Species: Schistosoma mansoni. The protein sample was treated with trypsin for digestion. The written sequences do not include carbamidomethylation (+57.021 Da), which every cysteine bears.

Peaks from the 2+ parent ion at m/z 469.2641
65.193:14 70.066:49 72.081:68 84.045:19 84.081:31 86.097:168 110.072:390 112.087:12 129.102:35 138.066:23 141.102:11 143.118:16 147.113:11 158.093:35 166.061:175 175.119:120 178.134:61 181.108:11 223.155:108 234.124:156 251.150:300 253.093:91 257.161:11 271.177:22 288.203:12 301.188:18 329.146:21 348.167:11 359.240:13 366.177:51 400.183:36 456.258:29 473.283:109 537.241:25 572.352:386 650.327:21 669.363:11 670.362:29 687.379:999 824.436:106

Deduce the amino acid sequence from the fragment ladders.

For the precursor at m/z 469.2641 in charge state 2+, the neutral mass is 936.514 Da.

We read the y series from the C-terminus, starting from water plus a proton (19.018):
y1 175.119: +156.101 = R
y2 288.203: +113.084 = L/I
y3 359.240: +71.037 = A
y4 473.283: +114.043 = N
y5 572.352: +99.069 = V
y6 687.379: +115.027 = D
y7 824.436: +137.057 = H
Mass difference, last y ion to MH+: 113.08 = L/I

b series, reading in from the N-terminus, initial value a proton (1.007):
b2 251.150: +250.143 = tentatively H + L/I, order unknown
b3 366.177: +115.027 = D
b? 650.327: +284.150 = tentatively Q + R, order unknown
MH+ - H2O - last b ion: 269.18 = tentatively L/I + R, order unknown

Answer: the peptide is LHDVNALR, with calculated mass 936.514 Da. The ladders do not distinguish L from I.

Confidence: near certain, 99%
Marked peaks: 175.119 [y1]; 288.203 [y2]; 359.240 [y3]; 473.283 [y4]; 572.352 [y5]; 687.379 [y6]; 824.436 [y7]; 251.150 [b2]; 366.177 [b3]; 650.327 [b6]; 158.093 [y1-NH3]; 271.177 [y2-NH3]; 456.258 [y4-NH3]; 669.363 [y6-H2O]; 348.167 [b3-H2O]; 223.155 [a2]; 253.093 [internal HD]; 329.146 [internal DVN]; 400.183 [internal DVNA]; 72.081 [Imm-V]; 86.097 [Imm-L/I]; 110.072 [Imm-H]; 112.087 [Imm-R-NH3]